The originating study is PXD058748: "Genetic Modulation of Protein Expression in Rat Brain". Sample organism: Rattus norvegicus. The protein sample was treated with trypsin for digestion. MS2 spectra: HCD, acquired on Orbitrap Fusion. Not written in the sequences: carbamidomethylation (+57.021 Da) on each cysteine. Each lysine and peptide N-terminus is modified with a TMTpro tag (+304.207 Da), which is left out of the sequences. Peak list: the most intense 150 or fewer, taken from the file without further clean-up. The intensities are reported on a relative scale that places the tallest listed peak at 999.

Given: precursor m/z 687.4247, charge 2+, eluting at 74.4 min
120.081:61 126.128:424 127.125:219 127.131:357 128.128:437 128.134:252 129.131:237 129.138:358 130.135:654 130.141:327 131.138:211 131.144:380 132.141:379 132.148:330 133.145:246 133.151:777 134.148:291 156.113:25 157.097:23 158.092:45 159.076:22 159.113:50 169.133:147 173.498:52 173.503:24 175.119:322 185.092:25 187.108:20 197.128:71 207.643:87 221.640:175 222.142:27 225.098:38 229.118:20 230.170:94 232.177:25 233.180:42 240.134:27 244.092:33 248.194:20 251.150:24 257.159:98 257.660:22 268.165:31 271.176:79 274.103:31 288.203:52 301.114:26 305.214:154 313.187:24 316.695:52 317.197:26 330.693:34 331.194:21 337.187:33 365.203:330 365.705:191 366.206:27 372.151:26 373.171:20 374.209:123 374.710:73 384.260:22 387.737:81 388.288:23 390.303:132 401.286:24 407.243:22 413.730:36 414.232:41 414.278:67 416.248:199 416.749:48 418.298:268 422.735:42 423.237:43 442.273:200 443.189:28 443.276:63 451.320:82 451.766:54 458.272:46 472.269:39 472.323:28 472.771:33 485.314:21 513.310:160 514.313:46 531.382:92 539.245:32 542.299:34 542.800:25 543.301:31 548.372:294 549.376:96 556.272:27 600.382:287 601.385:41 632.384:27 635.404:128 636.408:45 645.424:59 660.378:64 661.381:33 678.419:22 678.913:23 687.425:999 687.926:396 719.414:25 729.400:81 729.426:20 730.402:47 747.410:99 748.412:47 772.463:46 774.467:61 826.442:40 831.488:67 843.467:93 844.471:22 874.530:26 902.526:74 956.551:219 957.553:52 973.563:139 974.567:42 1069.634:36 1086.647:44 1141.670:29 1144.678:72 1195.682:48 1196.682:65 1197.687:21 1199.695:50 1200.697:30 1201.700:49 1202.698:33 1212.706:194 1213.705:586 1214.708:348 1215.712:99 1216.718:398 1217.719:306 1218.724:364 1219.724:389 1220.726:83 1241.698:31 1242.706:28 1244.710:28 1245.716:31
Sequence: IINEGAAILR - 99%
Formula: C55[13C]7H109N15[15N]2O17
Calculated monoisotopic mass: 1372.8363 Da
Matched intensity: 55%
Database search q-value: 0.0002
Taxon: Rattus norvegicus
Precursor neutral mass: 1372.835 Da
Order not fixed by the main ion series: none
Fragment matches:
ion	m/z
prec^2	687.425
tag reporter	133.151
tag reporter	130.135
tag reporter	128.128
tag reporter	126.128
prec^2 iso1	687.926
tag reporter	131.144
tag reporter	132.141
tag reporter	129.138
tag reporter	127.131
tag reporter	132.148
tag reporter	130.141
y1	175.119
tag reporter	134.148
y6	600.382
b1	418.298
tag reporter	128.134
tag reporter	133.145
tag reporter	129.131
tag reporter	127.125
y9	956.551
tag reporter	131.138
intact tag	305.214
b7	973.563
a1	390.303
y8	843.467
b2	531.382
y2-17	271.176
b6	902.526
b5	831.488
b4	774.467
b3	645.424
y9 iso1	957.553
y2	288.203
y1-17	158.092
b8	1086.647
b7 iso1	974.567
y6 iso1	601.385
y8-17	826.442
y4	472.323
a6	874.530
int. NEG	301.114
int. NEGA	372.151
y3	401.286
int. GAAI	313.187
prec-17^2	678.913
y8 iso1	844.471
y3-17	384.260
prec-18^2	678.419
y7	729.426